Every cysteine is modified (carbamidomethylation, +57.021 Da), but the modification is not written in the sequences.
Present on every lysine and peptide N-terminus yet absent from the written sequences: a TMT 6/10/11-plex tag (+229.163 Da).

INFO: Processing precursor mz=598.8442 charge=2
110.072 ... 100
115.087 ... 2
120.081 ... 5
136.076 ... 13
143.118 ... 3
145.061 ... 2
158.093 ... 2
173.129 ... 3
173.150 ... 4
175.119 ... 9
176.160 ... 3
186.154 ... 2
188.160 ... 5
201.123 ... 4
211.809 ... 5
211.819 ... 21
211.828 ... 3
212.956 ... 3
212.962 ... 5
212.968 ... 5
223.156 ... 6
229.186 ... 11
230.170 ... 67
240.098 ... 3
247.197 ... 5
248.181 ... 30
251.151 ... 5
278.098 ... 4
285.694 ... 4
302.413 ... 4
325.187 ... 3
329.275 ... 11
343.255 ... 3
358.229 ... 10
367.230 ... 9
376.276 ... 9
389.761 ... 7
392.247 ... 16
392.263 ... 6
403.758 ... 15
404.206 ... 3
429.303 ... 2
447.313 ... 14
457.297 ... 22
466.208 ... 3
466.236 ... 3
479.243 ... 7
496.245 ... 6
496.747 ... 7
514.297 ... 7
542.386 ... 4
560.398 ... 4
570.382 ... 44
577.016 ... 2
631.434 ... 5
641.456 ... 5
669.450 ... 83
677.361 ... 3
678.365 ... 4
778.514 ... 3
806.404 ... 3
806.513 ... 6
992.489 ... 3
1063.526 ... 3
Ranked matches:
  QVIVHISGD (99%)
Calculated monoisotopic mass: 1195.6764 Da; Precursor error: -2.1 ppm; Intensity explained: 57%; Taxon: Synechococcus elongatus; Neutral mass: 1195.674 Da
Annotation:
110.072,imm. H
145.061,internal SG
173.129,internal IS-CO
201.123,internal IS
223.156,internal HI-CO
230.170,whole tag
251.151,internal HI
278.098,y3
358.229,b1
403.758,b5++
429.303,a2
457.297,b2
542.386,a3
570.382,b3
641.456,a4
669.450,b4
778.514,a5
806.513,b5

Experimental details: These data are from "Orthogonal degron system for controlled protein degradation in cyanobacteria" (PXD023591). Derived from Synechococcus elongatus PCC 7942 = FACHB-805. Peptides were produced with trypsin as the protease.